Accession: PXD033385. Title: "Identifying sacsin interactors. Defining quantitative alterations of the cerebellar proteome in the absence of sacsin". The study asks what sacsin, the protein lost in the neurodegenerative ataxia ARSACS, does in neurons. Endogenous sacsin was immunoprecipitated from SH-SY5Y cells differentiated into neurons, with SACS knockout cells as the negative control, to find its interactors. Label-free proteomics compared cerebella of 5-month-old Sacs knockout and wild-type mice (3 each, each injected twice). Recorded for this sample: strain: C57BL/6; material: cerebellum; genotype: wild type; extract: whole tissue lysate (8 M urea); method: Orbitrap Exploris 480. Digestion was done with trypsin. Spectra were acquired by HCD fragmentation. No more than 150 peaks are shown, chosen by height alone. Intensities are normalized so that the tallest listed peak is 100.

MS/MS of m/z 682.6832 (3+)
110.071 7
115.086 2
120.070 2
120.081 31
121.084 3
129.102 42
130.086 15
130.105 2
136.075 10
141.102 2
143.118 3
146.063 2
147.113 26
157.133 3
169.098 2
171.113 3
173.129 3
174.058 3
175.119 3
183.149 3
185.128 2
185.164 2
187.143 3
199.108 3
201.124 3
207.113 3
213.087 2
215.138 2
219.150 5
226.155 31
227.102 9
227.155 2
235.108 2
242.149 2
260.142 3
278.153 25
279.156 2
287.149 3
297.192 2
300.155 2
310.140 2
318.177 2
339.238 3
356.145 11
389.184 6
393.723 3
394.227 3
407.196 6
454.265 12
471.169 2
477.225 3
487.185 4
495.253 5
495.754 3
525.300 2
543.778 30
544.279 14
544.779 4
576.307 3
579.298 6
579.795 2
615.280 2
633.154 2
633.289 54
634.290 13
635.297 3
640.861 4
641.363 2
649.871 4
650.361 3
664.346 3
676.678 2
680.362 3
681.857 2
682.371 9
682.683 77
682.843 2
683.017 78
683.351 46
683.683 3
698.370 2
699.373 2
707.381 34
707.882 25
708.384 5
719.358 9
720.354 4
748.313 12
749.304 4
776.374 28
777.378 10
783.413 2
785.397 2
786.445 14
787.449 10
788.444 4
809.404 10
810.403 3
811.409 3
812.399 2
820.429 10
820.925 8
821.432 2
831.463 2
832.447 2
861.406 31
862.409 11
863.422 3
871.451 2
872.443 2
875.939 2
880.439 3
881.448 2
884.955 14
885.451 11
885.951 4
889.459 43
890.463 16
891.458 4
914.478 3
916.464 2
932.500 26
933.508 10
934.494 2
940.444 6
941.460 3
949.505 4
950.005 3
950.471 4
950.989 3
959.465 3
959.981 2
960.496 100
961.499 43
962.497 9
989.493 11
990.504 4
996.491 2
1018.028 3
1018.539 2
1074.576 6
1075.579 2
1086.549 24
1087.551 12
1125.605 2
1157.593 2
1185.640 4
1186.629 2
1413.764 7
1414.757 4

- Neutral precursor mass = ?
  (m/z − 1.00728) × 3 = 2045.028 Da.

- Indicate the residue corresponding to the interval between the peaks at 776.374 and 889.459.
  With a residue mass of 113.084, leucine or isoleucine (L/I) matches the gap of 113.085.

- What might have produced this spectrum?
  [+42.0106]-MFRIEGLAPKLDPEEMK 0.99

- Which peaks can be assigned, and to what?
  imm(F) at 120.08; imm(F)+i at 121.08; y1-H2O at 129.10; y1-NH3 at 130.09; y1-H2O+i at 130.11; int(AP-CO) at 141.10; int(GL-CO) at 143.12; a1 at 146.06; y1 at 147.11; int(LA-CO) at 157.13; int(AP) at 169.10; int(GL) at 171.11; b1 at 174.06; int(LA) at 185.13; int(PE-CO) at 199.11; int(DP) at 213.09; int(PK) at 226.16; int(PE) at 227.10; int(PK)+i at 227.16; int(GLA) at 242.15; y2-H2O at 260.14; y2 at 278.15; y2+i at 279.16; b4-NH3²⁺ at 287.15; int(APK) at 297.19; int(IEG) at 300.16; int(PKL) at 339.24; int(PEE) at 356.15; y3-H2O at 389.18; y3 at 407.20; int(PKLD) at 454.27; int(DPEE) at 471.17; b3 at 477.23; int(PEEM) at 487.19; y8²⁺ at 495.25; y8²⁺+i at 495.75; y9²⁺ at 543.78; y9²⁺+i at 544.28; y9²⁺+2i at 544.78; y10²⁺ at 579.30; y10²⁺+i at 579.80; y5-H2O at 615.28; y5 at 633.29; y5+i at 634.29; y5+2i at 635.30; b11-H2O²⁺ at 640.86; b11-H2O²⁺+i at 641.36; b11²⁺ at 649.87; y12²⁺ at 664.35; precursor-H2O³⁺ at 676.68; int(PKLDPE) at 680.36; precursor³⁺ at 682.68; precursor³⁺+i at 683.02; precursor³⁺+2i at 683.35; precursor³⁺+3i at 683.68; b12-H2O²⁺ at 698.37; b12²⁺ at 707.38; b12²⁺+i at 707.88; b12²⁺+2i at 708.38; b5 at 719.36; y6 at 748.31; b6 at 776.37; b6+i at 777.38; b14²⁺ at 820.43; b14²⁺+i at 820.93; b14²⁺+2i at 821.43; y7 at 861.41; y7+i at 862.41; b7-H2O at 871.45; b7-NH3 at 872.44; b15-H2O²⁺ at 875.94; b15²⁺ at 884.96; b15²⁺+i at 885.45; b15²⁺+2i at 885.95; b7 at 889.46; b7+i at 890.46; a8 at 932.50; a8+i at 933.51; b16-H2O²⁺ at 941.46; b16²⁺ at 950.47; b8 at 960.50; b8+i at 961.50; b8+2i at 962.50; y8 at 989.49; y8+i at 990.50; y9 at 1086.55; y9+i at 1087.55; y10 at 1157.59; b10 at 1185.64; b12 at 1413.76; b12+i at 1414.76

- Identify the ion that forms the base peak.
  The ion observed at m/z 960.496 is b8. It represents the first 8 residues (MFRIEGLA), charge 1+.

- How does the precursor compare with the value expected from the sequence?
  theoretical_mz=682.6848; error=-2.3 ppm.